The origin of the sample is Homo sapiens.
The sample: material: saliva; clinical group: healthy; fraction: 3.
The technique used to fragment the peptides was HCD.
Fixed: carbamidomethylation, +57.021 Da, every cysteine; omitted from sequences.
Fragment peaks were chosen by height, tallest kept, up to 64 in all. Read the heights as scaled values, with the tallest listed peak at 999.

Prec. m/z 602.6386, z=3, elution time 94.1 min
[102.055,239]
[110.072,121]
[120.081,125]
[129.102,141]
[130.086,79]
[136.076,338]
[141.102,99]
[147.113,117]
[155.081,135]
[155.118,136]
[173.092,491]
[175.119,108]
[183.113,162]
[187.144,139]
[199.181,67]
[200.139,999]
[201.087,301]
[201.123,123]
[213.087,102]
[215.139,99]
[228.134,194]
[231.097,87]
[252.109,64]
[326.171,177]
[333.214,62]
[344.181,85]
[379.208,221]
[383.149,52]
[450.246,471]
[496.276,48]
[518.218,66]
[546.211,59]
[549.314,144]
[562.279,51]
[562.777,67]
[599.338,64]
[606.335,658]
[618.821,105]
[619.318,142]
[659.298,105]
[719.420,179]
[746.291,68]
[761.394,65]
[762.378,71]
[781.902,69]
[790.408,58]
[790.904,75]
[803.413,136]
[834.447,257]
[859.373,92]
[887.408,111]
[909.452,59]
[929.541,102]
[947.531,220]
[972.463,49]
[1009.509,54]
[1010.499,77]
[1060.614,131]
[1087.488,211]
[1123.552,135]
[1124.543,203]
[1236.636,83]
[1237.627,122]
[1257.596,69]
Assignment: AEYMNHLIDIGVAGFR
Chance of being right: 0.99
Formula: C81H124N22O23S | Error: +0.5 ppm | Measured neutral mass: 1804.894 Da
Interpreted peaks: 606.335 -> y6; 173.092 -> a2; 450.246 -> y4; 136.076 -> immonium Y; 201.087 -> b2; 834.447 -> y8; 102.055 -> immonium E; 379.208 -> y3; 947.531 -> y9; 1087.488 -> b9; 228.134 -> int. GVA; 719.420 -> y7; 549.314 -> y5; 803.413 -> y14^2; 1060.614 -> y10; 120.081 -> immonium F; 110.072 -> immonium H; 175.119 -> y1; 859.373 -> b7; 1257.596 -> b11; 746.291 -> b6; 252.109 -> int. NH; 599.338 -> y11^2; 546.211 -> int. YMNH; 383.149 -> int. MNH; 972.463 -> b8